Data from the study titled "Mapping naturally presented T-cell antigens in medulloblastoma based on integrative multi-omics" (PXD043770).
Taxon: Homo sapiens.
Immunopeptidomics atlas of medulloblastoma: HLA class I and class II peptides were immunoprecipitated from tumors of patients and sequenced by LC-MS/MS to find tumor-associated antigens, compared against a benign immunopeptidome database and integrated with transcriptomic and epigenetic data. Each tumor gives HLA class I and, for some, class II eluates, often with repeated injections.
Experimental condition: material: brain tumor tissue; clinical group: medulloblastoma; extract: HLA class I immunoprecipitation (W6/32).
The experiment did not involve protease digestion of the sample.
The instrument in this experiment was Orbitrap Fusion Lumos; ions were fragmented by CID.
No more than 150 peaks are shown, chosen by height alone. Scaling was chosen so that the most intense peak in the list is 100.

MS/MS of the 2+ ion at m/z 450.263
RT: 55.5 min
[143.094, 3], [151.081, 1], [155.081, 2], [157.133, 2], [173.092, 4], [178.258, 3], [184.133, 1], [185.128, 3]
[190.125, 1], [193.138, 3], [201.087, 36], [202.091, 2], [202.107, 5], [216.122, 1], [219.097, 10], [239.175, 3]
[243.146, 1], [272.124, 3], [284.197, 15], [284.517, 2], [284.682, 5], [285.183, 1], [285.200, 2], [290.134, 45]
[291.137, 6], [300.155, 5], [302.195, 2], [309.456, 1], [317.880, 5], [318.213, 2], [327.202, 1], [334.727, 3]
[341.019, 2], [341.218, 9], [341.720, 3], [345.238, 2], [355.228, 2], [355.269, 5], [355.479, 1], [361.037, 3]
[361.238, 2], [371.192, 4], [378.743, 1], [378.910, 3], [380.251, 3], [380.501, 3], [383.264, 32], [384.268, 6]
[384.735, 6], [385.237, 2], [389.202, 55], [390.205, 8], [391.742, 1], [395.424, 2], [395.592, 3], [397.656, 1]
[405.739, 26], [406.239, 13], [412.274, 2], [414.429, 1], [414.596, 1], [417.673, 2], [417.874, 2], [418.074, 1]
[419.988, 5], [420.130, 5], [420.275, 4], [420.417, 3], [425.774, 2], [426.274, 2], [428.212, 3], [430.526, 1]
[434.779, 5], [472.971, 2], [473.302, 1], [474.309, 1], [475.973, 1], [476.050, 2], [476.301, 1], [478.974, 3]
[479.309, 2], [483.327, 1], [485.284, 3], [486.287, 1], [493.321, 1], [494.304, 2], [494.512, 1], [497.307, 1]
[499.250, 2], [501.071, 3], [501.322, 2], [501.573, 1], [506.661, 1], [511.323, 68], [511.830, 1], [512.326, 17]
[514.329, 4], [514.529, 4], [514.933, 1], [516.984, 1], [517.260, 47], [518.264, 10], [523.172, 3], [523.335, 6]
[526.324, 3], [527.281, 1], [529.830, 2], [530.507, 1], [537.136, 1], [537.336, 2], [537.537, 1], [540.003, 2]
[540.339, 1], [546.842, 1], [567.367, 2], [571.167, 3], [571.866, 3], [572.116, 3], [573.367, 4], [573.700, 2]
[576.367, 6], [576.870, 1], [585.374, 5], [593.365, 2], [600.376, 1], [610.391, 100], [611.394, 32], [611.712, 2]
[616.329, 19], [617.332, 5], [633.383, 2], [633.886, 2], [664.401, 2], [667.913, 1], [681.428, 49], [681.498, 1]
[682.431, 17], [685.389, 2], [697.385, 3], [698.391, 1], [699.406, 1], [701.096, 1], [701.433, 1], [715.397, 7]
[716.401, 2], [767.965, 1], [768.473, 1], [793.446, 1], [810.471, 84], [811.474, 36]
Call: ALVVQVAEA (confidence 99%)
Formula: C40H70N10O13 | Cleavages seen: 7 of 8 | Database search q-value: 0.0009 | Taxon: Homo sapiens | Observed mass: 898.511 Da
Fragment annotation: 157.133 a2, 185.128 b2, 201.087 y2-18, 202.091 y2-18 isotope, 219.097 y2, 272.124 y3-18, 284.197 b3, 290.134 y3, 291.137 y3 isotope, 300.155 internal VAE, 327.202 internal VVQ, 355.269 a4, 371.192 y4-18, 383.264 b4, 384.268 b4 isotope, 389.202 y4, 390.205 y4 isotope, 426.274 internal VVQV, 428.212 internal QVAE, 483.327 a5, 499.250 y5-18, 511.323 b5, 512.326 b5 isotope, 517.260 y5, 518.264 y5 isotope, 593.365 b6-17, 610.391 b6, 611.394 b6 isotope, 616.329 y6, 617.332 y6 isotope, 664.401 b7-17, 681.428 b7, 682.431 b7 isotope, 697.385 y7-18, 698.391 y7-18 isotope, 715.397 y7, 716.401 y7 isotope, 793.446 b8-17, 810.471 b8, 811.474 b8 isotope